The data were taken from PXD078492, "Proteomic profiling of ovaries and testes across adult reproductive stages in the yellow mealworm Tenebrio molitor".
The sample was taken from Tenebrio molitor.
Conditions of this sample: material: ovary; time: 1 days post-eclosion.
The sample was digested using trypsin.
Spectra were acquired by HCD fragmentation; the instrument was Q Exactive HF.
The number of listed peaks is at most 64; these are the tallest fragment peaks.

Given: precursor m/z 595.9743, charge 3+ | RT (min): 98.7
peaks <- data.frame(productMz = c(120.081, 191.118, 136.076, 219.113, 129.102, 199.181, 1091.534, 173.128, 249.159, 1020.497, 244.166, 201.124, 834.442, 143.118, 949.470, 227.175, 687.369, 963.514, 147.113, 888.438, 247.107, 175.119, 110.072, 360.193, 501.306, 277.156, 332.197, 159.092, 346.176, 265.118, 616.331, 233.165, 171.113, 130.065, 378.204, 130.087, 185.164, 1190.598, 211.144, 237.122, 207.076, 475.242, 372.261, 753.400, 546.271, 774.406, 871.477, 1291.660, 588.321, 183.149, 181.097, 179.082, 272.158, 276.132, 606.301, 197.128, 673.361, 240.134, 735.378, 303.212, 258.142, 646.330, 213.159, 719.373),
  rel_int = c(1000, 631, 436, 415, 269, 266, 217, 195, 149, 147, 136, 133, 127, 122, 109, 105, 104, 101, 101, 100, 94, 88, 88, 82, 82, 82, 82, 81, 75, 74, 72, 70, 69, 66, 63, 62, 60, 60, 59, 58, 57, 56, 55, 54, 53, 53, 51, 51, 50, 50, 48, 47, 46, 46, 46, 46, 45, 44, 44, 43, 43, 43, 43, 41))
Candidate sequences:
1. AFLYTVAADFADEKPK - 0.99
Mods: none; Chemical formula: C84H124N18O25; Mass error: +1.4 ppm; Share of listed intensity explained: 73%; Protein match: RanBD1 domain-containing protein (GEV33_011436, A0A8J6HB03); Position in protein: 118-133; Organism: Tenebrio molitor; Precursor neutral mass: 1784.901 Da; Residues the ladder does not order: A1-F2
Identified fragments: immonium F (120.081), y1-18 (129.102), y1-17 (130.087), immonium Y (136.076), internal-VA-28 (143.118), y1 (147.113), internal-VA (171.113), internal-TV-28 (173.128), a2 (191.118), internal-TV (201.124), b2 (219.113), internal-YT-28 (237.122), y2 (244.166), internal-YT-18 (247.107), internal-LY-28 (249.159), internal-YT (265.118), internal-LY (277.156), b3 (332.197), internal-LYT-18 (360.193), y3 (372.261), internal-LYT (378.204), y8(2+) (475.242), y4 (501.306), y10(2+) (546.271), y5 (616.331), y12(2+) (646.330), y6 (687.369), y7 (834.442), y8 (949.470), y9 (1020.497), y10 (1091.534), y11 (1190.598), y12 (1291.660)